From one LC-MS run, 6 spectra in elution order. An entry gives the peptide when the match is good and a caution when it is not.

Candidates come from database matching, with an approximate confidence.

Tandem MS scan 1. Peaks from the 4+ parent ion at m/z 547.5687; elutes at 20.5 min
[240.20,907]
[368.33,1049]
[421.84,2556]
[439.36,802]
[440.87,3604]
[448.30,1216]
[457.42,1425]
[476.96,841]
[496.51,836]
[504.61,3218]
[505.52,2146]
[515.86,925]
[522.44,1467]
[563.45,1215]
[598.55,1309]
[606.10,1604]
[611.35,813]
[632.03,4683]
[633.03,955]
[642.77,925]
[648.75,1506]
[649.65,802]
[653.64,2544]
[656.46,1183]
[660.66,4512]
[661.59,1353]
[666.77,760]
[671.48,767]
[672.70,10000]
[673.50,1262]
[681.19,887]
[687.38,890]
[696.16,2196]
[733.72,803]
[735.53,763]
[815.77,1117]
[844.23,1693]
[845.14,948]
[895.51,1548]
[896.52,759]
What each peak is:
* 457.42 = y5+
* 656.46 = y7+ +AK
* 895.51 = y10+ +PAA
* 448.30 = y10++
* 632.03 = y14++
* 421.84 = y14+++
* 815.77 = y18++
* 672.70 = y21+++ +AE[+57.0215]K
* 896.52 = y10+ M+1
Possible identities: {"TAAE[+57.0215]KPAAKPAAKPAAAKPAAAK": "less likely, 20%", "TAAEK[+57.0215]PAAKPAAKPAAAKPAAAK": "less likely, 15%", "[+57.0215]-TAAEKPAAKPAAKPAAAKPAAAK": "less likely, 15%", "TAAEKPAAK[+57.0215]PAAKPAAAKPAAAK": "less likely, 15%", "something else": "less likely, 35%"}

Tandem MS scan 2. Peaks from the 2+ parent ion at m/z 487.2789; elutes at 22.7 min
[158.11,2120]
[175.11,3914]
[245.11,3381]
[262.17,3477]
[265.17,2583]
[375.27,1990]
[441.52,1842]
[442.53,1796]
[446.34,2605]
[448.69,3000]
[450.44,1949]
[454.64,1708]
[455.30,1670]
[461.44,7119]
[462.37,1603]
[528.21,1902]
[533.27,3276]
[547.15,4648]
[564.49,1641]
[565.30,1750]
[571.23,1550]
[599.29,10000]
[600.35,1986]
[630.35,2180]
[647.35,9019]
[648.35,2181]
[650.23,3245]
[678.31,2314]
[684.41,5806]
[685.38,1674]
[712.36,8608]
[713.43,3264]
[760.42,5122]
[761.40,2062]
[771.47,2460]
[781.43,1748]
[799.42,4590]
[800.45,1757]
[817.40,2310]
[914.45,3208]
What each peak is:
* 175.11 = y1+ +R
* 262.17 = y2+ +S
* 375.27 = y3+ +I
* 446.34 = y4+ +A
* 533.27 = y5+ +S
* 647.35 = y6+ +N
* 760.42 = y7+ +L
* 528.21 = b4+
* 599.29 = b5+ +A
* 712.36 = b6+ +I
* 799.42 = b7+ +S
* 158.11 = y1-NH3+
* 245.11 = y2-NH3+
* 630.35 = y6-NH3+
* 781.43 = b7-H2O+
* 771.47 = a7+
* 600.35 = b5+ M+1
* 648.35 = y6+ M+1
* 713.43 = b6+ M+1
* 761.40 = y7+ M+1
* 800.45 = b7+ M+1
Possible identities: {"[+57.0215]-RLNSAISR": "more likely than not, 75%", "something else": "less likely, 25%"}

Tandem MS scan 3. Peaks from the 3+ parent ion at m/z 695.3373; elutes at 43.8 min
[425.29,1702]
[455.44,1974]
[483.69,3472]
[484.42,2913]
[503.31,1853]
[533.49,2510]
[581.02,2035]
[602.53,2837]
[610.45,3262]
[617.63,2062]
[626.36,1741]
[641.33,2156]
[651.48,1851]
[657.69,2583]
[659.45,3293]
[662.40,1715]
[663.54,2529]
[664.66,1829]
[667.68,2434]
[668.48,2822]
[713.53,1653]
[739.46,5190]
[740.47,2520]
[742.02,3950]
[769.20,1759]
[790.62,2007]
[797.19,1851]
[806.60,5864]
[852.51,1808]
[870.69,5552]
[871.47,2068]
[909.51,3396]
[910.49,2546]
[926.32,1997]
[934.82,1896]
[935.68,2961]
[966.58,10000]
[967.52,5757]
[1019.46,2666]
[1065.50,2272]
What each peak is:
* 425.29 = y3+ +YSR
* 610.45 = y4+ +K[+57.0215]
* 739.46 = y5+ +E
* 852.51 = y6+ +I
* 909.51 = y7+ +G
* 966.58 = y8+ +G
* 1065.50 = y9+ +V
* 533.49 = y9++
* 626.36 = y10++ +W
* 713.53 = y12++ +SS
* 742.02 = y13++ +G
* 806.60 = y14++ +E
* 870.69 = y15++ +K
* 581.02 = y15+++
* 657.69 = y17+++ +TE
* 659.45 = b6+
* 1019.46 = b9+ +SSW
* 641.33 = b6-H2O+
* 455.44 = y7++ or b4-H2O+
* 602.53 = b5+ or b16-H2O+++
* 740.47 = y5+ M+1
* 910.49 = y7+ M+1
* 967.52 = y8+ M+1
Possible identities: {"NTEKEGSSWVGGIEK[+57.0215]YSR": "more likely than not, 70%", "NTEKEGSSWVGGIE[+57.0215]KYSR": "less likely, 15%"}
From protein: Polyhydroxyalkanoate granule-associated protein GA2 (PP_5007, Q88D21)

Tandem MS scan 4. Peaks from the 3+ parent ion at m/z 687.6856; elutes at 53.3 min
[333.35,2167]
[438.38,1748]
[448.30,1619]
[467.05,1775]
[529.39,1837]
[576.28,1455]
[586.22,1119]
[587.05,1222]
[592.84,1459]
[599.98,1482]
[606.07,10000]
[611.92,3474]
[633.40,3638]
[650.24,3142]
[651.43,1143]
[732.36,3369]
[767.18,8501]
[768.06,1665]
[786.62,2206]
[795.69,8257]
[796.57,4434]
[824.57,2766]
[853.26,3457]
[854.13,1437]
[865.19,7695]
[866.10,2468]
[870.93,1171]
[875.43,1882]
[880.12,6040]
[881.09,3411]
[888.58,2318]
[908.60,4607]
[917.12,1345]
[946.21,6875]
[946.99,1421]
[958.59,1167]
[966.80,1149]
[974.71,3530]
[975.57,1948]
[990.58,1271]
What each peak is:
* 333.35 = y3+ +GEK
* 448.30 = y4+ +D
* 576.28 = y5+ +K
* 875.43 = y8+ +SLV
* 438.38 = y8++
* 990.58 = y9+ +D
* 767.18 = y14++
* 824.57 = y15++ +D
* 888.58 = y16++ +Q
* 592.84 = y16+++
* 946.21 = y17++ +D
* 529.39 = b4+
* 586.22 = b5+ +G
* 865.19 = b15++
Possible identities: {"[+57.0215]-IDQDGPKLFDSLVKDGEK": "less likely, 35%", "IDQDGPK[+57.0215]LFDSLVKDGEK": "less likely, 15%", "ID[+57.0215]QDGPKLFDSLVKDGEK": "less likely, 10%", "something else": "about even, 40%"}

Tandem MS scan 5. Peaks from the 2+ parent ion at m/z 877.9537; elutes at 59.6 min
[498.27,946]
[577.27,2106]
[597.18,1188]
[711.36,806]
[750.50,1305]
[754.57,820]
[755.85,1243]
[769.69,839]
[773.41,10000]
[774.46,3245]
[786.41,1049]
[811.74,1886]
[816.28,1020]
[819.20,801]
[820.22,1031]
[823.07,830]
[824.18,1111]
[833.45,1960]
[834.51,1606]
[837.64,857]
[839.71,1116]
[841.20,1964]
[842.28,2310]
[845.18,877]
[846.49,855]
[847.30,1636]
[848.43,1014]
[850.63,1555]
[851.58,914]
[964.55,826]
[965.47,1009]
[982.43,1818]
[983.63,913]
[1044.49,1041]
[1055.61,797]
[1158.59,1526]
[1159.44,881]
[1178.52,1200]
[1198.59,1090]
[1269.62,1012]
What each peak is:
* 577.27 = y4+
* 773.41 = y6+ +PV
* 1044.49 = y9+ +N[+0.9840]GV
* 1158.59 = y10+ +N
* 597.18 = b6+
* 711.36 = b7+ +N
* 982.43 = b10+ +N[+0.9840]GV
* 1178.52 = b12+ +PV
* 964.55 = b10-H2O+
* 965.47 = b10-NH3+
* 774.46 = y6+ M+1
* 1159.44 = y10+ M+1
Possible identities: {"VVAVDINN[+0.9840]GVPVWESR": "more likely than not, 80%", "something else": "less likely, 20%"}

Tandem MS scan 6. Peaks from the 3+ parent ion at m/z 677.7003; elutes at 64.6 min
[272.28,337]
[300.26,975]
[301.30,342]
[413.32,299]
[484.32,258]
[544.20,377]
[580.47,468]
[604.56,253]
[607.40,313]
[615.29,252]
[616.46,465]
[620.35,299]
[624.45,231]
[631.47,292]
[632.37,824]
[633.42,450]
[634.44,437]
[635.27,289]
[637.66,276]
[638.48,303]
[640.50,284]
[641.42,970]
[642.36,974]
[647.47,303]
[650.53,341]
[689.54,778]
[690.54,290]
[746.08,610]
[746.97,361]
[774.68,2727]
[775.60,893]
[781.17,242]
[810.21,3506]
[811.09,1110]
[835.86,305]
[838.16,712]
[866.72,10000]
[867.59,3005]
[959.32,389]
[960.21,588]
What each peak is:
* 544.20 = y5+
* 604.56 = y10++
* 689.54 = y12++ +GI
* 746.08 = y13++ +L
* 774.68 = y14++ +G
* 810.21 = y15++ +A
* 866.72 = y16++ +L
* 300.26 = b2+ +IW
* 413.32 = b3+ +L
* 484.32 = b4+ +A
* 641.42 = y6-H2O+
* 642.36 = y6-NH3+
* 272.28 = a2+
Possible identities: {"IWLAGLGIYSK[+57.0215]IDQDGPK": "about even, 50%", "IWLAGLGIYSKID[+57.0215]QDGPK": "less likely, 15%", "something else": "less likely, 35%"}

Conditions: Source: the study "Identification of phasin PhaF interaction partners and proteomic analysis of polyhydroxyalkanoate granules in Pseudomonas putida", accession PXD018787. Sample species: Pseudomonas putida KT2440. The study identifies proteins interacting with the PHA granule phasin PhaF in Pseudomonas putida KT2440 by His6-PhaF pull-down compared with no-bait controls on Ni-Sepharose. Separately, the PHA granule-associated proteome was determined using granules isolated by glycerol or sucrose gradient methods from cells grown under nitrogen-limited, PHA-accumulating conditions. Recorded for this sample: strain: KT2440; material: soluble cell lysate, Ni-Sepharose eluate; treatment: His6-PhaF bait pull-down; medium: M63 nitrogen-limited minimal medium with 15 mM sodium octanoate; time: 24 hours; extract: Ni-Sepharose affinity elution. Digestion: trypsin. Which instrument and fragmentation? LTQ Orbitrap Velos and CID. Fragment m/z values are accurate only to about 0.5.